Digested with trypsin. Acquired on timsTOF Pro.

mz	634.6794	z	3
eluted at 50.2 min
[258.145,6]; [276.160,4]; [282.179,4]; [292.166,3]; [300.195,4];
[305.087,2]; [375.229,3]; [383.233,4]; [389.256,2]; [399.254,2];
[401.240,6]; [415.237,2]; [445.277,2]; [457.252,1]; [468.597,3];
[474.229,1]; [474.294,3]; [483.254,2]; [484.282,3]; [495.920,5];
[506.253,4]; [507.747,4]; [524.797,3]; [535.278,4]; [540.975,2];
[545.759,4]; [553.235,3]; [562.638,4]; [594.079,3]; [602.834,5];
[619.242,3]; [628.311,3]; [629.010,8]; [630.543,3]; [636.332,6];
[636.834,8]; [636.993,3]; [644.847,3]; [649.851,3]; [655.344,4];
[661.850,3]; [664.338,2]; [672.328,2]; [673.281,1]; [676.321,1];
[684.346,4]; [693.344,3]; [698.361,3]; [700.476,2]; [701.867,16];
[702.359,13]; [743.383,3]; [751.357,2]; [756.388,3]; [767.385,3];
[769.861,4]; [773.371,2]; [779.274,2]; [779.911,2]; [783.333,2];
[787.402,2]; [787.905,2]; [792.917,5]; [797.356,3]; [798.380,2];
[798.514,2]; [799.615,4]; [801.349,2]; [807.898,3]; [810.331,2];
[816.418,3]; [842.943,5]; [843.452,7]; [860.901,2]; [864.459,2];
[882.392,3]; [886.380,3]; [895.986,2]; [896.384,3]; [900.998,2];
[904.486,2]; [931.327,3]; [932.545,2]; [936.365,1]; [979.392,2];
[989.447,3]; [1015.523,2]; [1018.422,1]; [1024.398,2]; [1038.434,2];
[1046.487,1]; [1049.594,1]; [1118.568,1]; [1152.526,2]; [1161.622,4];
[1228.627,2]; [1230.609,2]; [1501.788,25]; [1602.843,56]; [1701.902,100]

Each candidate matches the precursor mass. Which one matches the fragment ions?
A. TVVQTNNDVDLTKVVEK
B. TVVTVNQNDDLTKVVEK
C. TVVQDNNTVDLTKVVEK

Option B.

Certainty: 0.99
Assigned peaks: 1701.902 -> y15; 1602.843 -> y14; 1501.788 -> y13; 701.867 -> y12^2; 629.010 -> precursor-NH3^3; 636.834 -> y11-NH3^2 M+1; 843.452 -> y15-NH3^2 M+1; 401.240 -> b4; 636.332 -> y11-NH3^2; 258.145 -> y2-H2O; 792.917 -> y14-H2O^2; 842.943 -> y15-NH3^2; 383.233 -> b4-H2O; 276.160 -> y2; 282.179 -> b3-H2O; 300.195 -> b3; 693.344 -> y12-NH3^2; 644.847 -> y11^2; 375.229 -> y3; 474.294 -> y4; 798.514 -> y7-H2O; 900.998 -> y16^2